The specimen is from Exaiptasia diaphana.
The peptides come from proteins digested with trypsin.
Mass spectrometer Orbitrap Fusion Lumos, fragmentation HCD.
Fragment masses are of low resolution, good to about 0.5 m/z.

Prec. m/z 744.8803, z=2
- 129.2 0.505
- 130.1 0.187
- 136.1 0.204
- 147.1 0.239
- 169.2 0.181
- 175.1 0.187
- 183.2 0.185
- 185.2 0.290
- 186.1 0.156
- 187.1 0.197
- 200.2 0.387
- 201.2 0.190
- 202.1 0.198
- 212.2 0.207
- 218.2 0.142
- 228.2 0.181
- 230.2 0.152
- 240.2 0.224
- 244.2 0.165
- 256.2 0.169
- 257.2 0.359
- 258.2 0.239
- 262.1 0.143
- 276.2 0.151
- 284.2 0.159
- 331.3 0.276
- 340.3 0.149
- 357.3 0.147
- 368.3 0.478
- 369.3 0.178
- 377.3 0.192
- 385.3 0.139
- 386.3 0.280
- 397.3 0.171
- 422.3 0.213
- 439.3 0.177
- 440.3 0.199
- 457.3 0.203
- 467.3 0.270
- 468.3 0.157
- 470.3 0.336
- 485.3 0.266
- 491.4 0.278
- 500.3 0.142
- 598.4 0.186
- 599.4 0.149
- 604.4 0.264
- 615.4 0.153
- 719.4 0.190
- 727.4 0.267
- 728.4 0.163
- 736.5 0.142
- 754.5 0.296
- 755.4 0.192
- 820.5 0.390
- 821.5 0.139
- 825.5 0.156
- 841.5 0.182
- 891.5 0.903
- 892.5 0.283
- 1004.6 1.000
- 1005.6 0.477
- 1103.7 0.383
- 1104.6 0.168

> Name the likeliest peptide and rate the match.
{"EGAQVIATDINTEK": 0.99}

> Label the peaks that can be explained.
ion	m/z
y1-18	129.2
y1	147.1
b2-18	169.2
b2	187.1
a3	230.2
b3-18	240.2
b3	258.2
y2	276.2
b4-18	368.3
y3	377.3
b4	386.3
a5	457.3
b5-18	467.3
b5	485.3
y4	491.4
b6	598.4
y5	604.4
y6	719.4
y7	820.5
y7 13C	821.5
y8	891.5
y8 13C	892.5
y9	1004.6
y9 13C	1005.6
y10	1103.7
y10 13C	1104.6

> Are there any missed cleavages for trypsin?
No.

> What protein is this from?
Dehydrogenase/reductase SDR family member 6 (A0A913XAZ5), residues 33 to 46.